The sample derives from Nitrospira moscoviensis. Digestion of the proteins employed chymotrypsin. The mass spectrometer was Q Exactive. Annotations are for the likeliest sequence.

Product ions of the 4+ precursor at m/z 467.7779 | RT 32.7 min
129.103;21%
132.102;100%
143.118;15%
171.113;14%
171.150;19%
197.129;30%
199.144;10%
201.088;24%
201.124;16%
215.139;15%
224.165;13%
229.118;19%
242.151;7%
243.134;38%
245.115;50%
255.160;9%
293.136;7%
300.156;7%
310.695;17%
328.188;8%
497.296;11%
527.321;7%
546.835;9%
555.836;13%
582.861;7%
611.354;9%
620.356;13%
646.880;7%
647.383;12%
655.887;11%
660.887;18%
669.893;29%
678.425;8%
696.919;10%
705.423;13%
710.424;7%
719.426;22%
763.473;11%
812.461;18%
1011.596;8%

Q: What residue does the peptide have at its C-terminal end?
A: Leucine or isoleucine, written L/I.

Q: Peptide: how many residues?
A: It contains 17 residues.

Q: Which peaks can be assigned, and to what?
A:
132.10  y1
243.13  b2
669.89  b12(2+)
201.09  AE internal
719.43  b13(2+)
229.12  ID internal
171.15  VV-28 internal
660.89  b12-18(2+)
812.46  b7
201.12  ID-28 internal
143.12  GI-28 internal
215.14  a2
171.11  GI internal
555.84  b10(2+)
620.36  b11(2+)
497.30  b9-18(2+)
199.14  VV internal
546.84  b10-18(2+)
611.35  b11-18(2+)
328.19  VEV internal
1011.60  b9
710.42  b13-18(2+)
300.16  AVE internal

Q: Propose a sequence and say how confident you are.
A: EIKRGIDKAVEVVVAEL 99%

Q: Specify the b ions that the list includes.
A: b2, b7, b9, b10, b11, b12 and b13.

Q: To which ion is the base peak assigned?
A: At m/z 132.102: y1, corresponding to the last residue (L), charge 1+.

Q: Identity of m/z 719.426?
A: mz=719.426; ion=b13(2+); description=the first 13 residues (EIKRGIDKAVEVV), charge 2+